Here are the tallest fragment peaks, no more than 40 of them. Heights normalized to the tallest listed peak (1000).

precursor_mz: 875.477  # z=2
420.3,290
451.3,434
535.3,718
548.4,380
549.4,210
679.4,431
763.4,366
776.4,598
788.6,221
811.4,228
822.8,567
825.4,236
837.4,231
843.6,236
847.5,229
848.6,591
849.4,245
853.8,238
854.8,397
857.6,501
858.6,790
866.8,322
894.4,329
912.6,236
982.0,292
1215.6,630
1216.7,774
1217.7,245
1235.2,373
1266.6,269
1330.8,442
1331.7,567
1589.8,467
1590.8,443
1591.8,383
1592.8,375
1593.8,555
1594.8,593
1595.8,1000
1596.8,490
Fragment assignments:
y7: 825.4
y10: 1215.6
y11: 1330.8
b1: 420.3
b2: 535.3
b4: 811.4
precursor-H2O++: 866.8
Top hit: [TMTpro]-DDLYNNLIVNPR, probability 90%
PTMs: a TMTpro tag on the N-terminus | Monoisotopic mass: 1748.9382 Da | Share of listed intensity explained: 17% | Bond coverage: 4 of 11 | Species: Homo sapiens | Neutral mass: 1748.939 Da | Residues whose order the peaks leave open: L3-Y4, N6-R12

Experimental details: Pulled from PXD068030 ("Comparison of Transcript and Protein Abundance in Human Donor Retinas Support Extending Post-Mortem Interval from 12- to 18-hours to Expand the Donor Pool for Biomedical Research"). Sample organism: Homo sapiens. The sample: material: retina (macular punch inferior to fovea); mixed in multiplex: post-mortem interval 12 h and 18 h, 7 donors; fraction: high pH fraction 26% acetonitrile. Protease: trypsin. Data were collected with CID fragmentation on Orbitrap Eclipse. Fragments were measured at unit resolution, so match them within 0.5 m/z.